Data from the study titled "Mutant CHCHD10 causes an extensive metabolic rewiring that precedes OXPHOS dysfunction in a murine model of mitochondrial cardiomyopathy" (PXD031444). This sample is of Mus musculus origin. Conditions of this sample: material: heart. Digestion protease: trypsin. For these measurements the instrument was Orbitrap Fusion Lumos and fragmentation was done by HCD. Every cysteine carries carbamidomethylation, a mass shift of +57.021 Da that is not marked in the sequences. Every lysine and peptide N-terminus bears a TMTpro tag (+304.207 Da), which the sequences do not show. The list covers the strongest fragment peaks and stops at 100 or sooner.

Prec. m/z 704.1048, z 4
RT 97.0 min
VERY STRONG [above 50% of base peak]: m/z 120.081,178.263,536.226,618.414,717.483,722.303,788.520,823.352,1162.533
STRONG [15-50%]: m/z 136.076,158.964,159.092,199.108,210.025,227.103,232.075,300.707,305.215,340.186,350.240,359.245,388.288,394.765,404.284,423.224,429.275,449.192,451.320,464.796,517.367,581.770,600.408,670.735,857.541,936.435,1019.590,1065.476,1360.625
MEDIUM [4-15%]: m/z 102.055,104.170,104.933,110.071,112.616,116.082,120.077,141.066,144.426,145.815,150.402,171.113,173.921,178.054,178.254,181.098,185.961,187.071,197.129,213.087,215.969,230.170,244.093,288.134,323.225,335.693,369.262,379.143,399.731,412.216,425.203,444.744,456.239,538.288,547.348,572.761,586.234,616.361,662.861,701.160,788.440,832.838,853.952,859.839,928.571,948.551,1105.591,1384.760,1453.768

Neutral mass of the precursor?
With 1.00728 as the proton mass, (m/z − 1.00728) × 4 = 2812.390 Da.

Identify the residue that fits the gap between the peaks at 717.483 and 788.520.
With a residue mass of 71.037, alanine (A) matches the gap of 71.037.

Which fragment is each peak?
  449.192 y4
  536.226 y5 +S
  722.303 y6 +W
  823.352 y7 +T
  936.435 y8 +I
  1065.476 y9 +E
  1162.533 y10 +P
  581.770 y10++
  1360.625 y12 +PT
  404.284 b1 +V
  517.367 b2 +L
  618.414 b3 +T
  717.483 b4 +V
  788.520 b5 +A
  948.551 b6 +C
  1019.590 b7 +A
  1453.768 b11
  572.761 y10-H2O++
  600.408 b3-H2O
  171.113 internal VA
  181.098 internal PT-H2O
  187.071 internal GE
  199.108 internal PT
  227.103 internal EP
  232.075 internal AC
  288.134 internal TW
  340.186 internal PEI
  379.143 internal CAF
  425.203 internal EPTP
  538.288 internal PTPEI
  102.055 imm(E)
  120.081 imm(F)
  159.092 imm(W)
  305.215 whole tag

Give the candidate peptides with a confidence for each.
VLTVACAFTGEPTPEITWSCGGR
Certainty: 0.99

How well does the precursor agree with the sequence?
With a calculated m/z of 704.1035, the error comes to +1.9 ppm.

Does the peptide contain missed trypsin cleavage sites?
It has none.